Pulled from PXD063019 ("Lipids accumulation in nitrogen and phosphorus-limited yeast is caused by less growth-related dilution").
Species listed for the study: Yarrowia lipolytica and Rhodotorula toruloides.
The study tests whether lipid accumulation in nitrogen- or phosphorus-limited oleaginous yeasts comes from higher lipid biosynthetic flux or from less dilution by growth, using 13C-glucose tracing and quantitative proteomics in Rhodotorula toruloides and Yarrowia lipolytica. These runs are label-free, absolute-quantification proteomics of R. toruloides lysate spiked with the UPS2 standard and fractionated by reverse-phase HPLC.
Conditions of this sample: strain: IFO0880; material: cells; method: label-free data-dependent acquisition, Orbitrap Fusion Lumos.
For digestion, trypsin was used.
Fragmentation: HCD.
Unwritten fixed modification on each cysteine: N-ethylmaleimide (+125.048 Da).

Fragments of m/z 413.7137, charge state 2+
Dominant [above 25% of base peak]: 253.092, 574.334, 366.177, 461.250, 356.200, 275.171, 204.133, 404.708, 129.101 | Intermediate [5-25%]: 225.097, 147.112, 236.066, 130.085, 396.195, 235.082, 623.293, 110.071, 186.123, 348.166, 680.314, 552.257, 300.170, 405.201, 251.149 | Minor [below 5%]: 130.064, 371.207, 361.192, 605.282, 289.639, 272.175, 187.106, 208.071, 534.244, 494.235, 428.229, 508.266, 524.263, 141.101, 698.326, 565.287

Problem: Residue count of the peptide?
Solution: Peptide length = 7 residues.

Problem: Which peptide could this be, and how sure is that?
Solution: {"DHLWAGK": 0.99}

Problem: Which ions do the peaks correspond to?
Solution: y1 147.112, y2 204.133, y3 275.171, y4 461.250, y5 574.334, y6^2 356.200, b2 253.092, b3 366.177, b4 552.257, b5 623.293, b6 680.314, y1-18 129.101, y1-17 130.085, y2-18 186.123, y2-17 187.106, b2-18 235.082, b3-18 348.166, b4-18 534.244, b5-18 605.282, a2 225.097, a4 524.263, prec-18^2 404.708, prec-17^2 405.201, int. HL 251.149, int. LW-28 272.175, int. LW 300.170, int. LWA 371.207, int. LWAG 428.229, int. HLWA 508.266, immonium H 110.071

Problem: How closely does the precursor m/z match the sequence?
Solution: The error is -0.6 ppm relative to the theoretical m/z of 413.7139.

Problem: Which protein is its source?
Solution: Molybdopterin biosynthesis protein MoeA (Rt10032_c06g2693, A0A511KFG9, Rhodotorula toruloides), residues 407 to 413; the same sequence is also encoded elsewhere (other genes: 2).

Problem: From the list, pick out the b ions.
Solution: b2, b3, b4, b5 and b6.

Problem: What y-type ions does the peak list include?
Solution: y1, y2, y3, y4, y5 and y6.